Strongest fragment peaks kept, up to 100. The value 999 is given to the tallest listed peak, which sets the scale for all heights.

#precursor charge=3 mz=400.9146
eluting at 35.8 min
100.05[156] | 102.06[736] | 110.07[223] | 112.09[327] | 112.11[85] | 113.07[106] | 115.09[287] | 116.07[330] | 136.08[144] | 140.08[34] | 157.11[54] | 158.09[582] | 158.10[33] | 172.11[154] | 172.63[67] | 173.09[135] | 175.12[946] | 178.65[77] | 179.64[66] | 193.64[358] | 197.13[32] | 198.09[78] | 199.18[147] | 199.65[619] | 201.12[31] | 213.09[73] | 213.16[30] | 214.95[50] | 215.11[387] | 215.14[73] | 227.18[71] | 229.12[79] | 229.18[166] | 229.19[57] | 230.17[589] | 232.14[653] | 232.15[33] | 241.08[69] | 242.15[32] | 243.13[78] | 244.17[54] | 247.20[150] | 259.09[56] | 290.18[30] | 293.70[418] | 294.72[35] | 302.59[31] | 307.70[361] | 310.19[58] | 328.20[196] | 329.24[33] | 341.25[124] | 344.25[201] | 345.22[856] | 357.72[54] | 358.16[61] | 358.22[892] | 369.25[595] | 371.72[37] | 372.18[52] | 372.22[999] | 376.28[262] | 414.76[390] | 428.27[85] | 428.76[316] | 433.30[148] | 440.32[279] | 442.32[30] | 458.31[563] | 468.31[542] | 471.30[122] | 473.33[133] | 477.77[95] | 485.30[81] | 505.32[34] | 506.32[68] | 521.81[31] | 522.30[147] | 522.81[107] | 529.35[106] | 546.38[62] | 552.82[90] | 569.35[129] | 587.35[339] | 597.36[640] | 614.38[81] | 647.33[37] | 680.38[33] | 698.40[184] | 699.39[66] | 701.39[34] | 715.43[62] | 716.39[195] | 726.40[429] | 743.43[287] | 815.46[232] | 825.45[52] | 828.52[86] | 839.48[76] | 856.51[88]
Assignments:
immonium E: 102.06
immonium R-17: 112.09
y1-18: 157.11
y1-17: 158.09
y1: 175.12
b1^2+: 193.64
LL-28 internal: 199.18
VE-28 internal: 201.12
y2-17: 215.11
EL-28 internal: 215.14
LL internal: 227.18
VE internal: 229.12
intact tag: 230.17
y2: 232.14
EE-18 internal: 241.08
EL internal: 243.13
EE internal: 259.09
b3^2+: 307.70
y3-17: 328.20
y3: 345.22
VEE internal: 358.16
EEL internal: 372.18
b4^2+: 372.22
b5^2+: 428.76
y4: 458.31
b2-17: 468.31
b6^2+: 485.30
y5: 587.35
b3-17: 597.36
b3: 614.38
a4: 715.43
y6: 716.39
b4-17: 726.40
b4: 743.43
y7: 815.46
a5: 828.52
b5-17: 839.48
b5: 856.51
Best candidate: [TMT6plex]-RVEELLGR
Match probability: 99%
Modifications: a TMT 6/10/11-plex tag on the N-terminus
Molecular formula: C49[13C]4H94N15[15N]O15
Monoisotopic mass: 1199.7189 Da
Error: +2.5 ppm
Explained intensity: 58%
Cleavages seen: 7 of 7
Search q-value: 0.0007
From protein: Signal transducer and activator of transcription 5B (Stat5b, P42232)
Location: 767-774
Species: Mus musculus
Measured neutral mass: 1199.722 Da

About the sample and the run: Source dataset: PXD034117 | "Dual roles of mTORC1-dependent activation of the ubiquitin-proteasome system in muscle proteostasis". Taxonomy: Mus musculus. Conditions of this sample: material: skeletal muscle. Protease: trypsin. Spectra were acquired on Q Exactive HF.